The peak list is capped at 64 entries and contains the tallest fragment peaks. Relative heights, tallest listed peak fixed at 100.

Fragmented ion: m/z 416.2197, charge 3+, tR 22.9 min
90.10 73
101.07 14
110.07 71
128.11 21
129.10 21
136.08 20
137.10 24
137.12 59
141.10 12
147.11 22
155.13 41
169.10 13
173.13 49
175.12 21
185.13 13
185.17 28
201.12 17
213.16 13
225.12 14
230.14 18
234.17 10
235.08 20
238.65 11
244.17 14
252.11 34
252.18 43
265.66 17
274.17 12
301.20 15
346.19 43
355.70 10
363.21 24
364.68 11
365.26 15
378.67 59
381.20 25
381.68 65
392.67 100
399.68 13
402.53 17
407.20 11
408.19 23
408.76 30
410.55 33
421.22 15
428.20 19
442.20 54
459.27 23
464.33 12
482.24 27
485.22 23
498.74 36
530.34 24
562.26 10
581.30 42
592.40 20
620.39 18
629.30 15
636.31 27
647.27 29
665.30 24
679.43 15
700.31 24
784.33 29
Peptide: no confident match

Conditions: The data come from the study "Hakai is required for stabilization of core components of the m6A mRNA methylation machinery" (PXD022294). Taxonomy: Drosophila melanogaster. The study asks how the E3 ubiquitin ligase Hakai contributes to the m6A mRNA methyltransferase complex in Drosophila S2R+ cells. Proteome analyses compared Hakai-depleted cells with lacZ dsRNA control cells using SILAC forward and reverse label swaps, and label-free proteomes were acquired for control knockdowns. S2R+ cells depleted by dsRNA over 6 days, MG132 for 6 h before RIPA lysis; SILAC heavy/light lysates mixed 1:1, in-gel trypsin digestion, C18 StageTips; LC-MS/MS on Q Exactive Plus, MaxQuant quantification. Sample conditions: strain: S2R+; material: cells; silac mix: Hakai knockdown (heavy) vs lacZ control knockdown (light), forward. The protease here was trypsin. These are HCD spectra acquired on Q Exactive Plus.